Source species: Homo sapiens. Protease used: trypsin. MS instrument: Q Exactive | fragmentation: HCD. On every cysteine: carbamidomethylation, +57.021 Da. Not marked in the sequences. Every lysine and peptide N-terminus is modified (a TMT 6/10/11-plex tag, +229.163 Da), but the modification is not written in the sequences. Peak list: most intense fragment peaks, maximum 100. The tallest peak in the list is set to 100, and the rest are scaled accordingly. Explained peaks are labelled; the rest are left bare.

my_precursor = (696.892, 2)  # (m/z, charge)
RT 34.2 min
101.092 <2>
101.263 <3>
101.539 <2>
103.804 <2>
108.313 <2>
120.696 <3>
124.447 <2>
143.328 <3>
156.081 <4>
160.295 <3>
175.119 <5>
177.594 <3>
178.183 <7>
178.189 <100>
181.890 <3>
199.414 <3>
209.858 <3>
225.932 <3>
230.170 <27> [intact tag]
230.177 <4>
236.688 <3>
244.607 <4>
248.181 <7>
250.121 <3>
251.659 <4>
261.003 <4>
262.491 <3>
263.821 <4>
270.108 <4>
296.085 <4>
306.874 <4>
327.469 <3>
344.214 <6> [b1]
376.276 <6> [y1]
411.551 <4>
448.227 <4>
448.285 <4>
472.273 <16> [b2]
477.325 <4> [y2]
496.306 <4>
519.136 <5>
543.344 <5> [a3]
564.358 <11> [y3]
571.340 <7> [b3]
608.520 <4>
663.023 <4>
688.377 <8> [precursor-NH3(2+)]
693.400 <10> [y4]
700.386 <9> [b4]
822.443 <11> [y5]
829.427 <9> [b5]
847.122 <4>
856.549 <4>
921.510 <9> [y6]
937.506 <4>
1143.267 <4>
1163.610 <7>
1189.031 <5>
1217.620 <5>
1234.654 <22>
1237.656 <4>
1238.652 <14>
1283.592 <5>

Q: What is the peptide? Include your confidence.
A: NQVEESTK
Posterior probability: 99%

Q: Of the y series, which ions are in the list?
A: y1, y2, y3, y4, y5 and y6.